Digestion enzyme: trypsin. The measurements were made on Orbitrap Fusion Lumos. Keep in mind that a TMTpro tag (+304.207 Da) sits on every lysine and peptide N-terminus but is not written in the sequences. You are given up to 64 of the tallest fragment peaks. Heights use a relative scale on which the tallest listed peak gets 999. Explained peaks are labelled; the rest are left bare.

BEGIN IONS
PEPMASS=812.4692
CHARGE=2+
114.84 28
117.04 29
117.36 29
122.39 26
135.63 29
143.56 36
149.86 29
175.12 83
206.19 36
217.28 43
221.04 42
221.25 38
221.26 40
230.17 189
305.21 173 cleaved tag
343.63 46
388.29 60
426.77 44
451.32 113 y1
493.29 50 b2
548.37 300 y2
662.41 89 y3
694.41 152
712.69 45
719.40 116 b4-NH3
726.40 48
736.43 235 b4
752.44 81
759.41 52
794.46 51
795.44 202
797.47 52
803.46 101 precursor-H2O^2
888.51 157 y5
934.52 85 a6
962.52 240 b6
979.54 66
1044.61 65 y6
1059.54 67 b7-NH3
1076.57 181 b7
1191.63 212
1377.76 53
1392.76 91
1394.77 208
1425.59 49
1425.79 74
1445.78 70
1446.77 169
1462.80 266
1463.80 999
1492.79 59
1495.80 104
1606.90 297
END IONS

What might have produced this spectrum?
1. STSRPENPK [near certain, 99%]

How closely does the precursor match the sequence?
Theoretical m/z = 812.4691, thus error = +0.1 ppm.